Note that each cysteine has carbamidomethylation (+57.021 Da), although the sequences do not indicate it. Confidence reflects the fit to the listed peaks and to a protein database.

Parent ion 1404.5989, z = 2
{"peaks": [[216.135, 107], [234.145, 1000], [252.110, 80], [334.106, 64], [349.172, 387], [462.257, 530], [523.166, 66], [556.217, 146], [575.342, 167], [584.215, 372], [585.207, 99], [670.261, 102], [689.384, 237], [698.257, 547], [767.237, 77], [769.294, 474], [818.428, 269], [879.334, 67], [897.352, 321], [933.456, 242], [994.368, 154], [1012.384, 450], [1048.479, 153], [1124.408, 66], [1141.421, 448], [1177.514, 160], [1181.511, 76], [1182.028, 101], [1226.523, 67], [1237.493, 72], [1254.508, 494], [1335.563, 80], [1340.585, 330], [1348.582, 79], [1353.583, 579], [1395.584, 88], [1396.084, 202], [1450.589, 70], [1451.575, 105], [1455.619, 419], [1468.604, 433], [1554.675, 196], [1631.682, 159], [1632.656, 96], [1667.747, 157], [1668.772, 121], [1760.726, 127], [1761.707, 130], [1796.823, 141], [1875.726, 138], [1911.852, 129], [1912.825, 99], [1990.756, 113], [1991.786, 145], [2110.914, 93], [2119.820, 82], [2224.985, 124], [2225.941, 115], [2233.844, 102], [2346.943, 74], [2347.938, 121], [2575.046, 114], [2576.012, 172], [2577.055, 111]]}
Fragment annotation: 234.15 (y2 +SK), 349.17 (y3 +D), 462.26 (y4 +L), 575.34 (y5 +I), 689.38 (y6 +N), 818.43 (y7 +E), 933.46 (y8 +D), 1048.48 (y9 +D), 1177.51 (y10 +E), 1340.59 (y11 +Y), 1455.62 (y12 +D), 1554.68 (y13 +V), 1667.75 (y14 +L), 1796.82 (y15 +E), 1911.85 (y16 +D), 2110.91 (y18 +AQ), 2224.99 (y19 +N), 1181.51 (y20 2+ +H), 584.22 (b5), 698.26 (b6 +N), 769.29 (b7 +A), 897.35 (b8 +Q), 1012.38 (b9 +D), 1141.42 (b10 +E), 1254.51 (b11 +L), 1353.58 (b12 +V), 1468.60 (b13 +D), 1631.68 (b14 +Y), 1760.73 (b15 +E), 1875.73 (b16 +D), 1990.76 (b17 +D), 2119.82 (b18 +E), 2233.84 (b19 +N), 2346.94 (b20 +I), 2575.05 (b22 +LD), 216.14 (y2-H2O), 879.33 (b8-H2O), 994.37 (b9-H2O), 1124.41 (b10-NH3), 1237.49 (b11-NH3), 1335.56 (b12-H2O), 1450.59 (b13-H2O), 1451.58 (b13-NH3), 556.22 (a5), 670.26 (a6), 1395.58 (prec-H2O 2+), 1396.08 (prec-NH3 2+), 252.11 (HN internal), 334.11 (SMD internal), 523.17 (DYED internal), 2347.94 (b20 M+1)
Sequence: (ac)-ASMDHNAQDELVDYEDDENILDSK
Probability: 99%
Formula: C115H174N30O50S; Error: +4.2 ppm; Bonds covered: 19 of 23; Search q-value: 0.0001; Measured neutral mass: 2807.183 Da; Order not fixed by the main ion series: A1-D4, S23-K24

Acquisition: Sample details: organism: Plasmodium falciparum; strain: NF54; extract: streptavidin pull-down of biotinylated proteins; method: nanoLC-MS/MS Orbitrap Exploris 480 DDA positive mode. The protein sample was treated with trypsin for digestion. The method of fragmentation was HCD.